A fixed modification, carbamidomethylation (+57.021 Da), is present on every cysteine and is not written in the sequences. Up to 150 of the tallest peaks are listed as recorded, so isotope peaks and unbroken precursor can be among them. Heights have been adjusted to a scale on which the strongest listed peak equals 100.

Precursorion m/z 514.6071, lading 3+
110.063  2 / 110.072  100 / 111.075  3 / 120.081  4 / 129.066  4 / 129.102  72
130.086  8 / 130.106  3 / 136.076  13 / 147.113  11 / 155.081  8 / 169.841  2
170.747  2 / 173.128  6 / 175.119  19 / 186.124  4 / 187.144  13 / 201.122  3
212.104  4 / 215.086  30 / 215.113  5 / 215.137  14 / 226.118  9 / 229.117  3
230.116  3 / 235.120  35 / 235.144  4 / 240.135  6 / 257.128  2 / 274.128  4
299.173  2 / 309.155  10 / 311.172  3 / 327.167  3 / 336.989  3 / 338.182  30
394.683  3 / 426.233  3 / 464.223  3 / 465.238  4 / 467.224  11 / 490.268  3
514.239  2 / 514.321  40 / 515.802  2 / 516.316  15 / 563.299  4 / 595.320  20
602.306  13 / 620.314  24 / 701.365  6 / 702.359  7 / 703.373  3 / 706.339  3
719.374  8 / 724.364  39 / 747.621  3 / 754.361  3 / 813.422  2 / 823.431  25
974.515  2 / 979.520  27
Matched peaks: 175.119 is y1; 338.182 is y2; 467.224 is y3; 595.320 is y4; 724.364 is y5; 823.431 is y6; 979.520 is y8; 490.268 is y8^2+; 235.120 is b2; 464.223 is b5; 563.299 is b6; 620.314 is b7; 719.374 is b8; 274.128 is b3-18; 602.306 is b7-18; 701.365 is b8-18; 465.238 is b10-18^2+; 129.066 is GA internal; 155.081 is PG internal; 173.128 is TV-28 internal; 201.122 is TV internal; 226.118 is PGA internal; 229.117 is VE internal; 327.167 is PGAT internal; 426.233 is PGATV internal; 110.072 is imm H; 136.076 is imm Y; 111.075 is imm H M+1
Possible identities: {"HPGATVGVVEKEYR": "confident"}
Mass error: -0.2 ppm | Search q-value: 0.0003 | Protein match: Uncharacterized protein (LOC100834027, I1I2E8) | Position in protein: 214-227 | Species: Brachypodium distachyon | Precursor neutral mass: 1540.799 Da | Residues the ladder does not order: H1-P2, G3-T5

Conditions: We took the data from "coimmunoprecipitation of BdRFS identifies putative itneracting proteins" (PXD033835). The origin of the sample is Brachypodium distachyon. Sample conditions: material: leaf; health: healthy; extract: co-immunoprecipitation eluate, in-gel trypsin digest. Proteolysis was carried out with trypsin. Data were collected on Q Exactive HF. Fragment m/z values are singly charged equivalents where a charge could be assigned, and as recorded otherwise.